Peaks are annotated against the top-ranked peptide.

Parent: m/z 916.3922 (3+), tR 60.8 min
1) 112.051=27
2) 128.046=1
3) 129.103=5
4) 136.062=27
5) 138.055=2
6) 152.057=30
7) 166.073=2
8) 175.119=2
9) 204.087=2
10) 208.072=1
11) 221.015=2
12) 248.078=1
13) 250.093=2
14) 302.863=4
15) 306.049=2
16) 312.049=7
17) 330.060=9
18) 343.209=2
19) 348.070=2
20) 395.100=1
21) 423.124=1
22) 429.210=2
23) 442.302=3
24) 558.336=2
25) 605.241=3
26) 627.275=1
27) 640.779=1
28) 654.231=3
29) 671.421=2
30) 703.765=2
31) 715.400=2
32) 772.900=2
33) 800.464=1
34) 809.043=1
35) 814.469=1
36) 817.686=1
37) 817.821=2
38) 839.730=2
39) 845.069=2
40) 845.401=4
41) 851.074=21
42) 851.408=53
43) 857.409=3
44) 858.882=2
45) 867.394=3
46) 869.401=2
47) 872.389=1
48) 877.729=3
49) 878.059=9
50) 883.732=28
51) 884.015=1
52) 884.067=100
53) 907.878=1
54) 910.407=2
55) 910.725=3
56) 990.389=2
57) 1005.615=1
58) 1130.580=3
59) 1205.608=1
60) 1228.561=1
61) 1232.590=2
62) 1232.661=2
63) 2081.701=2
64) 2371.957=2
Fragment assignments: 175.12 = y1 | 343.21 = y3-H3PO4 | 429.21 = b4 | 558.34 = y5-H3PO4 | 605.24 = b11-H3PO4++ | 627.28 = b6-H3PO4 | 654.23 = b11++ | 671.42 = y6-H3PO4 | 703.77 = b12++ | 772.90 = y14-H3PO4++ | 800.46 = y7-H3PO4 | 817.82 = b14++ | 883.73 = precursor-H3PO4+++ | 1130.58 = y10-H3PO4 | 1228.56 = y10
What it could be: {"KANDES[Phospho]NEHSDVIDSQELSKVS[Phospho]R": "moderate, 65%", "KANDES[Phospho]NEHSDVIDSQELS[Phospho]KVSR": "very low, 20%"}
Organism: Homo sapiens

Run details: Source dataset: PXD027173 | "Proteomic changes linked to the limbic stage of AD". The sample derives from Homo sapiens. The sample: material: brain tissue, entorhinal cortex; clinical group: Alzheimer's disease (Braak stage III-IV); extract: Fe(III)-IMAC phosphopeptide enrichment. The digest was prepared with trypsin. Precursors were fragmented using HCD; instrument: Q Exactive HF.